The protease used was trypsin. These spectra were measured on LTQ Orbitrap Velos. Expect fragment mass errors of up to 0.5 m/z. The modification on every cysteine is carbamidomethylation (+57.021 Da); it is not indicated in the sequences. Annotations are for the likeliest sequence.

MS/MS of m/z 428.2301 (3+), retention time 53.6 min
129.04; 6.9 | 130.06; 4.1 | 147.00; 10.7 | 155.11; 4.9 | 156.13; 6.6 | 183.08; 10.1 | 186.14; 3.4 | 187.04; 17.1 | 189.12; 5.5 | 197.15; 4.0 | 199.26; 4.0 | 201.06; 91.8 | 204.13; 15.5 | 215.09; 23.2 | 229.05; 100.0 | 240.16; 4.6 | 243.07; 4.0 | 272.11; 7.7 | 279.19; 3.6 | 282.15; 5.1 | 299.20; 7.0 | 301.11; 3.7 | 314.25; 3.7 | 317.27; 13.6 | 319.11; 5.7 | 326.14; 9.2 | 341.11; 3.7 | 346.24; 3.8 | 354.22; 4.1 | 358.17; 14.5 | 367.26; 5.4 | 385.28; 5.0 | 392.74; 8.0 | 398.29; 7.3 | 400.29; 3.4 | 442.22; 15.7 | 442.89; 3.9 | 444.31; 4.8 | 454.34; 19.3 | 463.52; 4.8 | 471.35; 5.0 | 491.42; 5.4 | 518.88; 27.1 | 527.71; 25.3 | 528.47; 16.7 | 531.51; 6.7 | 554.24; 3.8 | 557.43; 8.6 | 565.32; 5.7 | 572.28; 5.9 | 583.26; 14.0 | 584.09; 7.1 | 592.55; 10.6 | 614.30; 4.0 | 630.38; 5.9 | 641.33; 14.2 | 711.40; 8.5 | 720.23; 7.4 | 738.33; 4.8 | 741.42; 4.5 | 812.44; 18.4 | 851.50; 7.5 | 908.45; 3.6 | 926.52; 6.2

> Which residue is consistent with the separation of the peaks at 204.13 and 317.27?
Observed difference: 113.14. Matching residue: leucine or isoleucine (L/I). Residue mass: 113.08.

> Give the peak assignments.
y1	147.00
y2-H2O	186.14
y2-NH3	187.04
a2	201.06
y2	204.13
b2	229.05
y3-H2O	299.20
y3	317.27
b3	358.17
y4	454.34
b4	471.35
y9-H2O^2	518.88
y9^2	527.71
b5-H2O	554.24
y5-H2O	565.32
b5	572.28
y5 or y10-H2O^2	583.26
y10^2	592.55
y6	711.40
y7	812.44

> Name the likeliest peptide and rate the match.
{"VEELTQEHIGK": "very high, 99%"}

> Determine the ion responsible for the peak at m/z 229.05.
The signal at m/z 229.05 corresponds to b2, namely the first 2 residues (VE), charge 1+.